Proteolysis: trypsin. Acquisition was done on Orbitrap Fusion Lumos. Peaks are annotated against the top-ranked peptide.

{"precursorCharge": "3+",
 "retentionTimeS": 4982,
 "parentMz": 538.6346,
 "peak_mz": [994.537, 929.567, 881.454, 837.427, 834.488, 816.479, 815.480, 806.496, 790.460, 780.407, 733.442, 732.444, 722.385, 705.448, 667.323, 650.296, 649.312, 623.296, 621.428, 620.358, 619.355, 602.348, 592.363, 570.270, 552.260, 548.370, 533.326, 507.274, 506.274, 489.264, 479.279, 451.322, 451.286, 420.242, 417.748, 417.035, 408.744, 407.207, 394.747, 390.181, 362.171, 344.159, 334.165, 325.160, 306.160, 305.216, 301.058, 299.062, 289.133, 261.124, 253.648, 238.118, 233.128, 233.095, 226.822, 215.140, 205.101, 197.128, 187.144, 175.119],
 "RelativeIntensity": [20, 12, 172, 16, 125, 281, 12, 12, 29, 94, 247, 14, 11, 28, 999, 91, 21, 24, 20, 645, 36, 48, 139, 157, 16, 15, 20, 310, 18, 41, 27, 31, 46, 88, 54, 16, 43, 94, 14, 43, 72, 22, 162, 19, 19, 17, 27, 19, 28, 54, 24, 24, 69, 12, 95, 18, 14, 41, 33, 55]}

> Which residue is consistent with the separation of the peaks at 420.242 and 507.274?
Observed 87.032, residue mass 87.032, matched to serine (S).

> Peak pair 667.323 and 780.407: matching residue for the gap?
The two peaks differ by 113.084; this matches leucine or isoleucine (L/I), residue mass 113.084.

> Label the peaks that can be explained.
- y1 +R, 175.119
- y2 +M, 306.160
- y3 +T, 407.207
- y4 +Y, 570.270
- y5 +P, 667.323
- y5++, 334.165
- y6 +L, 780.407
- y7 +T, 881.454
- y8 +L, 994.537
- b1 +(+304.21)-D, 420.242
- b2 +S, 507.274
- b3 +L, 620.358
- b4 +L, 733.442
- b5 +T, 834.488
- y2-NH3, 289.133
- y3-NH3, 390.181
- y4-H2O, 552.260
- y5-H2O, 649.312
- y5-NH3, 650.296
- y5-H2O++, 325.160
- b2-H2O, 489.264
- b3-H2O, 602.348
- b5-H2O, 816.479
- b6-H2O, 929.567
- a2, 479.279
- a3, 592.363
- a4, 705.448
- a5, 806.496
- int. LT-CO, 187.144
- int. LT-H2O, 197.128
- int. TM-CO, 205.101
- int. LT, 215.140
- int. TM, 233.095
- int. PY-CO, 233.128
- int. PY, 261.124
- int. PYT-H2O, 344.159
- int. PYT, 362.171
- whole tag, 305.216

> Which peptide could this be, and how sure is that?
(+304.21)-DSLLTLPYTMR, 99%

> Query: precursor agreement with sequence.
Calculation gives m/z 538.6346, hence an error of 0.0 ppm.

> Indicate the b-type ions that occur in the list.
b1, b2, b3, b4 and b5.

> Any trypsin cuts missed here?
It has none.